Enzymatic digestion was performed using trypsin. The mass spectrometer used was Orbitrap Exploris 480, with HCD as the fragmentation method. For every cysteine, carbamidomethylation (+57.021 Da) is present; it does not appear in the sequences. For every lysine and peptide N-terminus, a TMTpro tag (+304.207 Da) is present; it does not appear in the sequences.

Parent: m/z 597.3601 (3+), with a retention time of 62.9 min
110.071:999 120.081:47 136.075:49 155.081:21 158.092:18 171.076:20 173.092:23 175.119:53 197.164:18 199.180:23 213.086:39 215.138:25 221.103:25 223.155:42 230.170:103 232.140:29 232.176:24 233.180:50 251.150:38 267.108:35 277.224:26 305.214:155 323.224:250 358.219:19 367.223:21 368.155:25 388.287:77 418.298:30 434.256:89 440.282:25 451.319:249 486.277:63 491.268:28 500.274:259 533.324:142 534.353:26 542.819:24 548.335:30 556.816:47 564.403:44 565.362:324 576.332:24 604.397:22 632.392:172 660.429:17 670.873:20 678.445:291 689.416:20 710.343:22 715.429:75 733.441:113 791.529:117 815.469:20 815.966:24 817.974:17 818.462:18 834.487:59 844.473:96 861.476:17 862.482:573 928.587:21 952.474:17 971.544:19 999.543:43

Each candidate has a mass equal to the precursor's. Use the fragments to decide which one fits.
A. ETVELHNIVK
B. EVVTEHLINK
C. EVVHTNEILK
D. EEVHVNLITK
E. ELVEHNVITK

It's B: EVVTEHLINK. How many b and y ions match? 2 for A, 13 for B, 5 for C, 2 for D and 2 for E.

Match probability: 99%
Interpreted peaks: 110.07 imm. H, 223.16 int HL-CO, 251.15 int HL, 267.11 int EH, 305.21 whole tag, 368.16 int TEH, 434.26 b1, 451.32 y1, 491.27 b6-H2O 2+, 500.27 b6 2+, 533.32 b2, 548.34 y2-NH3, 556.82 b7 2+, 565.36 y2, 604.40 a3, 632.39 b3, 678.45 y3, 715.43 b4-H2O, 733.44 b4, 791.53 y4, 834.49 a5, 844.47 b5-H2O, 862.48 b5, 928.59 y5, 971.54 a6, 999.54 b6